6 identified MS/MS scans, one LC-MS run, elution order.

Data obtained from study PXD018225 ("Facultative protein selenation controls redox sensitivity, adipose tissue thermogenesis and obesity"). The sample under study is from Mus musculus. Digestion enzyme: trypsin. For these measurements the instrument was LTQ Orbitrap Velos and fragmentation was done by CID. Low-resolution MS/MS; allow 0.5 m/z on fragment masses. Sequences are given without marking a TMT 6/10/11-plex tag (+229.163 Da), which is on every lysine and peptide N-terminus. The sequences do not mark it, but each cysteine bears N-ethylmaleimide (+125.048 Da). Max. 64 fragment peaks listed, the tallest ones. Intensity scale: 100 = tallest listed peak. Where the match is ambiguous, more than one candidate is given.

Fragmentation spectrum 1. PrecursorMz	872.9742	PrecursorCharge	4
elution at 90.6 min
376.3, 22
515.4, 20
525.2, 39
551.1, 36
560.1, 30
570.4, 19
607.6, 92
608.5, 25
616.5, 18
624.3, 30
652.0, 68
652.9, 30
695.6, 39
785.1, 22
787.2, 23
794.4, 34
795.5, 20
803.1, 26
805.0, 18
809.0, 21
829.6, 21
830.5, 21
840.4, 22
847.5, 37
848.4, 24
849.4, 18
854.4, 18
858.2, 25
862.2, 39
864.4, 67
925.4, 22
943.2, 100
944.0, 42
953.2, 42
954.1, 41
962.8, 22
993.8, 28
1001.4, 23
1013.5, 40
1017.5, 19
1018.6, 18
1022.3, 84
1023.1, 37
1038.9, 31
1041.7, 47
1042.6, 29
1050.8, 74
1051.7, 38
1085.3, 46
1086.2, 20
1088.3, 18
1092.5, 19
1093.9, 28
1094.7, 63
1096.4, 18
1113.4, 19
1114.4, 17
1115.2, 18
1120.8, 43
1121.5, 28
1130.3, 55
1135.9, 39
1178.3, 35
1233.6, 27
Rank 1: FADNGIGLTLASGGTFPYDDGSKQEIK (90%)
Modifications: only the fixed ones | Cleavages seen: 9 of 26 | Precursor neutral mass: 3487.868 Da
Labelled peaks: y1+ = 376.3, y12++ = 943.2, y13++ = 993.8, y14++ = 1022.3, y15++ = 1050.8, b6+ = 847.5, b8+ = 1017.5, b15++ = 803.1, b17++ = 925.4, b20++ = 1121.5, b6+ 13C = 848.4

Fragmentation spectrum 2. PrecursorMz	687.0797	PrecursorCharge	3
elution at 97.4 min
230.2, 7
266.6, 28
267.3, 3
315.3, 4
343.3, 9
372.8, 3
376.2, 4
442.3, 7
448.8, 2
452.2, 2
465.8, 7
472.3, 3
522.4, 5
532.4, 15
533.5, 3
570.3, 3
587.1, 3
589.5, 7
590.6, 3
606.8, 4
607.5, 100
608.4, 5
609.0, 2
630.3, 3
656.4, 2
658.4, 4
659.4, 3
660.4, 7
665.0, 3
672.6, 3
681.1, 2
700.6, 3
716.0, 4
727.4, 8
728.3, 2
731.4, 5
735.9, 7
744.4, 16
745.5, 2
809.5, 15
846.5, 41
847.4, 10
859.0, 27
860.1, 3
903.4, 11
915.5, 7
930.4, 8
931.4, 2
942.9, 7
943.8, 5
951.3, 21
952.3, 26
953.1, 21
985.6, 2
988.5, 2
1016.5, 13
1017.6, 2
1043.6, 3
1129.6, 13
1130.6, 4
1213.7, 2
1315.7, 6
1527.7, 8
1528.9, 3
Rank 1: IVFAADGLLWPDKR (99%)
Modifications: only the fixed ones | Cleavages seen: 11 of 13 | Precursor neutral mass: 2058.217 Da
Labelled peaks: y2+ = 532.4, y2++ = 266.6, y4+ = 744.4, y4++ = 372.8, y5+ = 930.4, y5++ = 465.8, y6+ = 1043.6, y6++ = 522.4, y8+ = 1213.7, y8++ = 607.5, y9++ = 665.0, y10++ = 700.6, y11++ = 735.9, y12++ = 809.5, y13++ = 859.0, b1+ = 343.3, b2+ = 442.3, b3+ = 589.5, b4+ = 660.4, b5+ = 731.4, b6+ = 846.5, b7+ = 903.4, b7++ = 452.2, b8+ = 1016.5, b9+ = 1129.6, b10+ = 1315.7, b10++ = 658.4, b12+ = 1527.7, a1+ = 315.3, y2+ 13C = 533.5, b3+ 13C = 590.6, y4+ 13C = 745.5, b6+ 13C = 847.4, y5+ 13C = 931.4, b8+ 13C = 1017.6, b9+ 13C = 1130.6, b12+ 13C = 1528.9

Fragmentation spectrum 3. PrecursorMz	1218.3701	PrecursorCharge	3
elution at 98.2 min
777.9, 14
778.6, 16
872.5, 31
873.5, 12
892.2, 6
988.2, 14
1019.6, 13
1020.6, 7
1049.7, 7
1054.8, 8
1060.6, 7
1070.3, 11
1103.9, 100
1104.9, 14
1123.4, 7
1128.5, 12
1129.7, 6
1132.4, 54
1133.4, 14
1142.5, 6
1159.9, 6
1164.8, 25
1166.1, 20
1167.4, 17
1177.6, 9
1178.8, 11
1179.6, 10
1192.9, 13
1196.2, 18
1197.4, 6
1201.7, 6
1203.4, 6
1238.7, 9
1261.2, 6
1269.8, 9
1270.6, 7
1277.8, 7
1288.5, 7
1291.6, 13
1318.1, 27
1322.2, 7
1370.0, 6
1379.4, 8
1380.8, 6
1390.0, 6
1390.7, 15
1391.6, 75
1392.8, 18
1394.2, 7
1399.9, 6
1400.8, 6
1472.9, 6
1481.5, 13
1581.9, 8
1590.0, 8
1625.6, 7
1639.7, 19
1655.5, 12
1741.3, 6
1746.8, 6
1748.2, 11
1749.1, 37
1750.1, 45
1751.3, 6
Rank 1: DFAEKELVPIAAQLDREHLFPTAQVK (99%)
Modifications: only the fixed ones | Cleavages seen: 15 of 25 | Precursor neutral mass: 3652.088 Da
Labelled peaks: y6+ = 872.5, y7+ = 1019.6, y9+ = 1269.8, y11++ = 777.9, y13++ = 892.2, y18++ = 1132.4, y20++ = 1238.7, y24++ = 1581.9, y25+++ = 1103.9, b5+ = 1049.7, b7+ = 1291.6, b8+ = 1390.7, b16++ = 1128.5, b17++ = 1192.9, b18++ = 1261.2, b19++ = 1318.1, b20++ = 1391.6, b24++ = 1590.0, b25++ = 1639.7, y10-H2O+ = 1380.8, y22++ or b22-H2O++ = 1481.5, y6+ 13C = 873.5, y7+ 13C = 1020.6

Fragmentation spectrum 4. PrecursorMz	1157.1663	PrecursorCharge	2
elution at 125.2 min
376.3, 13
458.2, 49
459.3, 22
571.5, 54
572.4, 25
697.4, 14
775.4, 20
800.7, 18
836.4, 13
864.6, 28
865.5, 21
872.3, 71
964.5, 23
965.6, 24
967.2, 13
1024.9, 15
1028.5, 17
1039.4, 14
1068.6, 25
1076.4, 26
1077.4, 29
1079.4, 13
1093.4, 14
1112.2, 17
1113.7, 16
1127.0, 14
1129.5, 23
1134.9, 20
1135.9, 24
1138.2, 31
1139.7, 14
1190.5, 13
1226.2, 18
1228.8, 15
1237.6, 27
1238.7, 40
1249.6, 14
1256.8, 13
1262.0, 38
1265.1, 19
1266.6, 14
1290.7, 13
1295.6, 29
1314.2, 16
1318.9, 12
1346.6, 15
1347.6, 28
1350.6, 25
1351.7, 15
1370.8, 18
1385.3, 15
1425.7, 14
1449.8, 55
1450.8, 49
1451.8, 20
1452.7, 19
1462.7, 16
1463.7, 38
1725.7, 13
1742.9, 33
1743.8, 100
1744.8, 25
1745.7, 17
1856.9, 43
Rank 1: LDLPPVPDSADFSGLAIK (90%)
Modifications: only the fixed ones | Cleavages seen: 7 of 17 | Precursor neutral mass: 2312.318 Da
Labelled peaks: y1+ = 376.3, y7+ = 964.5, y8+ = 1079.4, y10+ = 1237.6, y12+ = 1449.8, y15+ = 1742.9, y15++ = 872.3, b2+ = 458.2, b3+ = 571.5, b6+ = 864.6, b8+ = 1076.4, a6+ = 836.4, b3+ 13C = 572.4, y12+ 13C = 1450.8

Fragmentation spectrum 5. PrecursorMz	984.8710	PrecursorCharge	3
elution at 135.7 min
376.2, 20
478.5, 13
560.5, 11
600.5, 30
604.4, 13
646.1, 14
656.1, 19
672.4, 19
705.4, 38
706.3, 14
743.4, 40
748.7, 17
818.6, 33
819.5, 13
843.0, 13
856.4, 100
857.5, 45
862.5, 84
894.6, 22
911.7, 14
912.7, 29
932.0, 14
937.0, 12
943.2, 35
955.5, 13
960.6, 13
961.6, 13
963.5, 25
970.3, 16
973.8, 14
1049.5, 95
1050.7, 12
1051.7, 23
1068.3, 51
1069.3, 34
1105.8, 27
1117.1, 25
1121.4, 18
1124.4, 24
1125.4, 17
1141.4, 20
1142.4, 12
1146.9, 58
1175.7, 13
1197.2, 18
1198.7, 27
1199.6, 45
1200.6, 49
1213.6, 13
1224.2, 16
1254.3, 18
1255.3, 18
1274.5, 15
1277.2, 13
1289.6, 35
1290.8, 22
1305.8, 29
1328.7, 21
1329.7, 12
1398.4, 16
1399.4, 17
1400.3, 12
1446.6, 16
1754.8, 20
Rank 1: LSLEAIPDTVNLEEPFHITCK (99%)
Modifications: only the fixed ones | Cleavages seen: 14 of 20 | Precursor neutral mass: 2951.591 Da
Labelled peaks: y1+ = 376.2, y2+ = 604.4, y3+ = 705.4, y4+ = 818.6, y5+ = 955.5, y5++ = 478.5, y7+ = 1199.6, y7++ = 600.5, y8+ = 1328.7, y11++ = 843.0, y13++ = 943.2, y16++ = 1105.8, y17++ = 1141.4, y20++ = 1305.8, b4+ = 672.4, b5+ = 743.4, b6+ = 856.4, b12++ = 748.7, b17++ = 1068.3, b18++ = 1124.4, b20++ = 1289.6, y3+ 13C = 706.3, y4+ 13C = 819.5, b6+ 13C = 857.5, y8+ 13C = 1329.7

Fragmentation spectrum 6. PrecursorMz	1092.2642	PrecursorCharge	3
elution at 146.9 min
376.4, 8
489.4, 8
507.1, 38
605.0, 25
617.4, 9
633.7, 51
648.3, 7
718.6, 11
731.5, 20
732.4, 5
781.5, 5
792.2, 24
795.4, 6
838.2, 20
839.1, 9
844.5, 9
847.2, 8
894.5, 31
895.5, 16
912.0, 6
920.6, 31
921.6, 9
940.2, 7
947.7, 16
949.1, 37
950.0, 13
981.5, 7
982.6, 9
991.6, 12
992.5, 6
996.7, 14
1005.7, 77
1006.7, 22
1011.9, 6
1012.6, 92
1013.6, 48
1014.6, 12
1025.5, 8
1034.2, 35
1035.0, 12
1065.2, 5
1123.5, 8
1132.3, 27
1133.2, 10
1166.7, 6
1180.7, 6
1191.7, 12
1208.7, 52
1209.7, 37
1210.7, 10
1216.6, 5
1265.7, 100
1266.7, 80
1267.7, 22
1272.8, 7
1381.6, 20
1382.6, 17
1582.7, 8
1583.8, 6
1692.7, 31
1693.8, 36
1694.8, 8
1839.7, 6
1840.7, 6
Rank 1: VVGYFVSGCDPTIM[+15.9949]GIGPVPAINGALK (99%)
Modifications: oxidation on M14 | Cleavages seen: 17 of 26 | Precursor neutral mass: 3273.771 Da
Labelled peaks: y1+ = 376.4, y2+ = 489.4, y4+ = 617.4, y5+ = 731.5, y6+ = 844.5, y8+ = 1012.6, y8++ = 507.1, y10+ = 1208.7, y10++ = 605.0, y11+ = 1265.7, y13++ = 718.6, y14++ = 792.2, y17++ = 947.7, b4+ = 648.3, b5+ = 795.4, b6+ = 894.5, b7+ = 981.5, b10+ = 1381.6, b13+ = 1692.7, b13++ = 847.2, b14+ = 1839.7, b14++ = 920.6, b15++ = 949.1, b16++ = 1005.7, b17++ = 1034.2, b19++ = 1132.3, b20++ = 1180.7, b21++ = 1216.6, b22++ = 1272.8, y11++ or b9++ = 633.7, b16-H2O++ or y18-NH3++ = 996.7, y5+ 13C = 732.4, b6+ 13C = 895.5, y8+ 13C = 1013.6, y10+ 13C = 1209.7, b10+ 13C = 1382.6, b13+ 13C = 1693.8, b14+ 13C = 1840.7